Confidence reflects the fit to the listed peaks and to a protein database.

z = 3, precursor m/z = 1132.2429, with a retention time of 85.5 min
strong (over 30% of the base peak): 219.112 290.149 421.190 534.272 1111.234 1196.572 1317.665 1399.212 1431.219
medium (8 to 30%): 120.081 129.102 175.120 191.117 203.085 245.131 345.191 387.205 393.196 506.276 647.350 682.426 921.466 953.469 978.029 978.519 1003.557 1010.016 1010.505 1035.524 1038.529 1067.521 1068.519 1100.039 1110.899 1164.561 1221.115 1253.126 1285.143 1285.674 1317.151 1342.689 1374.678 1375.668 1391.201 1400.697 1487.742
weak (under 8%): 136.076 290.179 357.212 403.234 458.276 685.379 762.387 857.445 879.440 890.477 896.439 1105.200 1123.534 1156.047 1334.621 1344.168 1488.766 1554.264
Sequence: AFAMIIDKLEEDINSSM(+15.99)TNSTAASRPPVTLR
Reliability: almost certain
Modified residues: oxidation on M17 | Elemental formula: C144H240N40O50S2 | Theoretical neutral mass: 3393.6908 Da | Precursor error: +4.7 ppm | Backbone bonds with an ion: 17 of 30 | Species: Homo sapiens | Residues the ladder does not order: A1-F2, S15-T18, N19-T21, A22-R25, P26-T29
Annotated peaks:
- 175.12: y1
- 682.43: y6
- 685.38: y13^2
- 896.44: y17^2
- 953.47: y18^2
- 1010.02: y19^2
- 1067.52: y20^2
- 1196.57: y22^2
- 1253.13: y23^2
- 1317.15: y24^2
- 1374.68: y25^2
- 1431.22: y26^2
- 1487.74: y27^2
- 219.11: b2
- 290.15: b3
- 421.19: b4
- 534.27: b5
- 647.35: b6
- 762.39: b7
- 890.48: b8
- 1003.56: b9
- 1164.56: b21^2
- 1554.26: b29^2
- 1035.52: y20-64^2
- 1123.53: y21-17^2
- 1221.12: y23-64^2
- 1399.21: y26-64^2
- 1156.05: b21-17^2
- 191.12: a2
- 393.20: a4
- 506.28: a5
- 1110.90: prec-64^3
- 203.09: internal AM
- 245.13: internal MI
- 357.21: internal IDK
- 120.08: Imm-F
- 1111.23: prec-64^3 M+1

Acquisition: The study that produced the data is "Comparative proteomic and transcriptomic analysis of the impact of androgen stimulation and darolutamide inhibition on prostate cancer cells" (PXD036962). The sample was prepared from Homo sapiens. Sample details: strain: VCaP; material: prostate cancer cell line. The protease here was trypsin. The measurements used Q Exactive Plus as the mass spectrometer and HCD for fragmentation.